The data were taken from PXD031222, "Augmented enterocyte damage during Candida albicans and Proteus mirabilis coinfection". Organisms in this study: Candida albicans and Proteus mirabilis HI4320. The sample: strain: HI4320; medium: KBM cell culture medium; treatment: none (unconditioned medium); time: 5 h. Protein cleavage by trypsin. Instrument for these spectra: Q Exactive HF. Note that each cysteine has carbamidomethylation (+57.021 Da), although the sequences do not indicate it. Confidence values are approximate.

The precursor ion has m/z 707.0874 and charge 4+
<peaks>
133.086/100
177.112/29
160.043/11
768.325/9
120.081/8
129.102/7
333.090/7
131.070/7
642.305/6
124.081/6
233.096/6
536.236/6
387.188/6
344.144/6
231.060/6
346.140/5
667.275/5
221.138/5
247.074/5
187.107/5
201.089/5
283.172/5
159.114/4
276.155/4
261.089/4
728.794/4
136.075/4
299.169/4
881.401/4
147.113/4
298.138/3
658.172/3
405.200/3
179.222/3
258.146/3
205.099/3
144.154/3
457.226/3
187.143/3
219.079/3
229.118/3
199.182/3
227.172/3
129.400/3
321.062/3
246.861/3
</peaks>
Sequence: DDILNAVAEMSVMDVVELITMMEEK (confidence 0.90)
PTMs: none
Chemical formula: C119H201N27O43S4
Calculated mass: 2824.3254 Da
Precursor mass error: -1.7 ppm
Intensity explained: 21%
Bond coverage: 11 of 24
Protein match: Large ribosomal subunit protein bL12 (rplL, B4EYV0)
Residues: 6-30
Protein's organism: Proteus mirabilis
Order not fixed by the main ion series: N5-A6, V7-L18
What each peak is:
147.113 y1+
276.155 y2+
405.200 y3+
536.236 y4+
667.275 y5+
768.325 y6+
881.401 y7+
231.060 b2+
344.144 b3+
457.226 b4+
642.305 b6+
129.102 y1-H2O+
258.146 y2-H2O+
387.188 y3-H2O+